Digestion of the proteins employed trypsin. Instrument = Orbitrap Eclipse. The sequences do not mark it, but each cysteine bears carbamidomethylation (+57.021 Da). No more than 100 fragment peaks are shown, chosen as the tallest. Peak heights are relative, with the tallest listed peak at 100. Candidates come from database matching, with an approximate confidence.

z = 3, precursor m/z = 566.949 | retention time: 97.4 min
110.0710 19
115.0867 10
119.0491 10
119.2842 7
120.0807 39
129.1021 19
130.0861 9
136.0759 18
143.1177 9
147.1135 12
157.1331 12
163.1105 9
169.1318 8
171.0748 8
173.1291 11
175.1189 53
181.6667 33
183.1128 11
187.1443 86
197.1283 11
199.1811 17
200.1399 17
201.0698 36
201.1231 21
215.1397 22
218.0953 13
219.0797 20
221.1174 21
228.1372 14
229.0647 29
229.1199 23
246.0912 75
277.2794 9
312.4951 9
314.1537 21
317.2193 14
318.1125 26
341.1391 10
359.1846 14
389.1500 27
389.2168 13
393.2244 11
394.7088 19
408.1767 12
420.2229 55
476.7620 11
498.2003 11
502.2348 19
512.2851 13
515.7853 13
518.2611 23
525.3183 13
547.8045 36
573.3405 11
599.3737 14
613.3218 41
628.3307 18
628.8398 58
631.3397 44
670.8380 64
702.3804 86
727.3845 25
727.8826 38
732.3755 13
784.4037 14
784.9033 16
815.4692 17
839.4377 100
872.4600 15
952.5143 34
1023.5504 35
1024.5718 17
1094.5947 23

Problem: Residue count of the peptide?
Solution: The peptide is 15 residues long.

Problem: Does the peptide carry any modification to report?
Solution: No modification to report.

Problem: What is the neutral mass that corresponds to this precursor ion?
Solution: Subtract 1.00728 from the m/z and multiply the result by 3: 1697.825 Da.

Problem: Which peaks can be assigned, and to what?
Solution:
y1: 175.1189
y3: 389.2168
y4: 518.2611
y5: 631.3397
y6: 702.3804
y7: 839.4377
y7^2: 420.2229
y8: 952.5143
y8^2: 476.7620
y9: 1023.5504
y9^2: 512.2851
y10: 1094.5947
y10^2: 547.8045
y11^2: 613.3218
y12^2: 670.8380
y13^2: 727.3845
y14^2: 784.4037
b2: 246.0912
b2-NH3: 229.0647
a2: 218.0953
int. ID-CO: 201.1231
int. ID: 229.1199
int. DMA: 318.1125
int. DMAA: 389.1500
int. AALH: 393.2244
H immonium: 110.0710
y13^2 iso1: 727.8826
y14^2 iso1: 784.9033

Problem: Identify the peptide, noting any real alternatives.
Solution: MNIDMAALHAIEVDR (prob. 99%)